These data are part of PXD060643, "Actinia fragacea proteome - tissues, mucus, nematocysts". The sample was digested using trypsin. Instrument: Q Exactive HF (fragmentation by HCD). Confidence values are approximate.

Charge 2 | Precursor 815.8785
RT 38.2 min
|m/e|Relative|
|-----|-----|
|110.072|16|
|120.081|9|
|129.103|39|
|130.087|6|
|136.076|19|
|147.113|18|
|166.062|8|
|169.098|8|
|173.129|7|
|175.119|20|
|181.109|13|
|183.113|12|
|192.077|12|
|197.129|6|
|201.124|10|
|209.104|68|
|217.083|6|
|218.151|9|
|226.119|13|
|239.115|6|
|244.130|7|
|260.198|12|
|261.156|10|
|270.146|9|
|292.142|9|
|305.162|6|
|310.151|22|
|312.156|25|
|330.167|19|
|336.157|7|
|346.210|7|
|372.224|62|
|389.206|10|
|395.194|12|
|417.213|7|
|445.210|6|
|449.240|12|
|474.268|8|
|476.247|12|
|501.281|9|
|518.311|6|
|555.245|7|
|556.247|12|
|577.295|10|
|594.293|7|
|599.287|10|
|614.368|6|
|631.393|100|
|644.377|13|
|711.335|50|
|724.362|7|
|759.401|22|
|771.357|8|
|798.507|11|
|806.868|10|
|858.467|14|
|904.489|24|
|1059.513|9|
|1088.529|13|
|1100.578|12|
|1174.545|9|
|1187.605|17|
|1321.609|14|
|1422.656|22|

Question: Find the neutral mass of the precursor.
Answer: Using (m/z − 1.00728) × 2, the mass is 1629.742 Da.

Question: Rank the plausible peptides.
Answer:
1. AHTFDSTFFTSQNK | confident

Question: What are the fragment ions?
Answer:
ion	m/z
imm(H)	110.072
imm(F)	120.081
y1-H2O	129.103
y1-NH3	130.087
y1	147.113
a2	181.109
b2	209.104
y2-NH3	244.130
y2	261.156
b3-H2O	292.142
b3	310.151
internal STF	336.157
y4	476.247
y5	577.295
y6	724.362
y13-H2O++	771.357
parent-H2O++	806.868
y9	1059.513
y10	1174.545
y11	1321.609
y12	1422.656

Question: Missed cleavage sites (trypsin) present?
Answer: No missed cleavages.